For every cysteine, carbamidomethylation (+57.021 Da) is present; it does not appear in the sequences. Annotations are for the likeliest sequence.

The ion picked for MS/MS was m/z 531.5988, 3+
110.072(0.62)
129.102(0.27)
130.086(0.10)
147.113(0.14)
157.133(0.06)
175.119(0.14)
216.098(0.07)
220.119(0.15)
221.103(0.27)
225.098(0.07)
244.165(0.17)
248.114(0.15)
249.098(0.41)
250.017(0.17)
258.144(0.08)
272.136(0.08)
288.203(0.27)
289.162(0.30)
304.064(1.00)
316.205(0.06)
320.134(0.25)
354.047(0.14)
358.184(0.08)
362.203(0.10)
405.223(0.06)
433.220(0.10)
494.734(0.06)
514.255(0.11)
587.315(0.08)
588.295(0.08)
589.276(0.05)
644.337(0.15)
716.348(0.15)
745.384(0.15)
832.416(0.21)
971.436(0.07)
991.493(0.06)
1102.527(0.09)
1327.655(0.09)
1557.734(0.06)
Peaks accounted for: 110.072 is imm H, 129.102 is y1-18, 130.086 is y1-17, 147.113 is y1, 248.114 is b2-18, 249.098 is b2-17, 258.144 is y2-17, 320.134 is b3-17, 362.203 is y3, 433.220 is b4-17, 494.734 is b10-18(2+), 587.315 is y5, 644.337 is y6, 745.384 is y7, 832.416 is y8, 1327.655 is y13
Leading candidate: QHALSSHSTGPQSQK
Conf.: near certain, 99%
Modified residues: none; Calculated mass: 1591.7703 Da; Intensity explained: 44%; Order taken from the database: Q1-H2, A3-H7, P11-Q12, S13-Q14

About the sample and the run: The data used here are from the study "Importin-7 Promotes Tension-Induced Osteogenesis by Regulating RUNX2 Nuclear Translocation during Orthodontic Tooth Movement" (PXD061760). Organism: Rattus norvegicus. Sample conditions: material: bone marrow mesenchymal stem cells (lysate); pull-down: anti-IPO7 antibody; extract: immunoprecipitate. The proteins underwent trypsin digestion. Spectrometer: Q Exactive. Where isotope peaks gave a fragment's charge, it was converted to its singly charged m/z.